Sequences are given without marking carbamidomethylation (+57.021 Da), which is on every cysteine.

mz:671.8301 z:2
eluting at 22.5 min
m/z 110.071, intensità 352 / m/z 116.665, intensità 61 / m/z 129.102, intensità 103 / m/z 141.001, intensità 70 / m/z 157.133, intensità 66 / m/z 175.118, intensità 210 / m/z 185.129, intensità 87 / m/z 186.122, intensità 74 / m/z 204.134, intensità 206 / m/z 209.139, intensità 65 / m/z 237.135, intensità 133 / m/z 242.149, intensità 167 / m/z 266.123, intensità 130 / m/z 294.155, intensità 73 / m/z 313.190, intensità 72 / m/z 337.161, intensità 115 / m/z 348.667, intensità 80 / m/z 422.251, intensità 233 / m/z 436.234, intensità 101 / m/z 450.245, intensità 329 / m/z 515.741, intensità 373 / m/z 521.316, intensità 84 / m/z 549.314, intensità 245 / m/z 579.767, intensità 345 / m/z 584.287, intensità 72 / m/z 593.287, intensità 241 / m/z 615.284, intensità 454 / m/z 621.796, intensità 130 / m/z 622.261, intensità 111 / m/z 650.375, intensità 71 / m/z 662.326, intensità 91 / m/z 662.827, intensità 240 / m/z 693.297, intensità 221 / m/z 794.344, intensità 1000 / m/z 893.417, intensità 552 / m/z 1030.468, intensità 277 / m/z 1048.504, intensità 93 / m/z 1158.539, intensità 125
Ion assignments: {"y1 +R": 175.118, "y5": 622.261, "y6 +A": 693.297, "y7 +T": 794.344, "y8 +V": 893.417, "y9 +H": 1030.468, "y9²⁺": 515.741, "y11 +GA": 1158.539, "y11²⁺": 579.767, "y12²⁺ +A": 615.284, "b2 +IA": 185.129, "b3 +G": 242.149, "b4 +A": 313.190, "b5 +H": 450.245, "b6 +V": 549.314, "a2": 157.133, "a5": 422.251, "a6": 521.316, "p-H2O²⁺": 662.827, "int. HV-CO": 209.139, "int. HV": 237.135, "int. GAH": 266.123, "int. AGAH": 337.161, "H immonium": 110.071}
Top hit: IAGAHVTATCGER [0.99]
Formula: C54H91N19O19S
Calculated mass: 1341.6459 Da
Precursor mass error: -0.2 ppm
Matched intensity: 80%
Cleavages seen: 9 of 12

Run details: The sample material stems from Marchantia polymorpha. Experimental condition: run type: fraction series; material: thallus with rhizoids; pooled conditions: Tak-1, Tak-2, Mpfer-1, Mpmri-1; extract: strong cation exchange fractionation; fraction: SCX fraction 8. The sample was digested using trypsin. Instrument = Q Exactive Plus; fragmentation = HCD.